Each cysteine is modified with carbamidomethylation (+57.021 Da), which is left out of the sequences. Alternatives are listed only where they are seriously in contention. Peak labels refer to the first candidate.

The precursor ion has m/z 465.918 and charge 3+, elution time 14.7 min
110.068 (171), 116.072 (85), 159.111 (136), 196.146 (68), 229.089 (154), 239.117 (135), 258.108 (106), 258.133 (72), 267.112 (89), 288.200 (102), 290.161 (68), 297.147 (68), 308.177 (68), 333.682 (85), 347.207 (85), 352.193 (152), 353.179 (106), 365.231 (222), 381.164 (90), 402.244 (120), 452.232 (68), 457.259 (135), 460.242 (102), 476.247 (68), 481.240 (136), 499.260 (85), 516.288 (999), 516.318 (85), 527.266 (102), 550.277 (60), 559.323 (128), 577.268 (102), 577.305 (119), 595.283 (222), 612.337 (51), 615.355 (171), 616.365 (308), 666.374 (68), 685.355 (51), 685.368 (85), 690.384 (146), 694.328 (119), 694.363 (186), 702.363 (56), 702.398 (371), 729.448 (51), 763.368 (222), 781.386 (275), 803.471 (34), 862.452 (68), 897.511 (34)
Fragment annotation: [(288.200, "y2+"), (308.177, "y5++"), (352.193, "b3+"), (402.244, "y3+"), (460.242, "precursor-NH3+++"), (481.240, "b4+"), (499.260, "y4-NH3+"), (516.288, "y4+"), (577.268, "b6-H2O+"), (595.283, "b6+"), (615.355, "y5+"), (685.368, "y6-NH3+"), (694.363, "b7+"), (702.398, "y6+"), (763.368, "b8-H2O+"), (781.386, "b8+"), (862.452, "b9-H2O+")]
Candidate: TIHEGGVSVNNIR
Posterior probability: 0.99
Close rivals: nothing close
Mods: none | Observed mass: 1394.732 Da | Residues the ladder does not order: T1-H3, I12-R13

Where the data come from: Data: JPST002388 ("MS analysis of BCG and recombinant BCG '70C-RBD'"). Recorded for this sample: organism: Mycobacterium bovis BCG; medium: Sauton medium; extract: SDS-PAGE gel band, in-gel trypsin digest. Digested with trypsin. Spectrometer: TripleTOF 5600.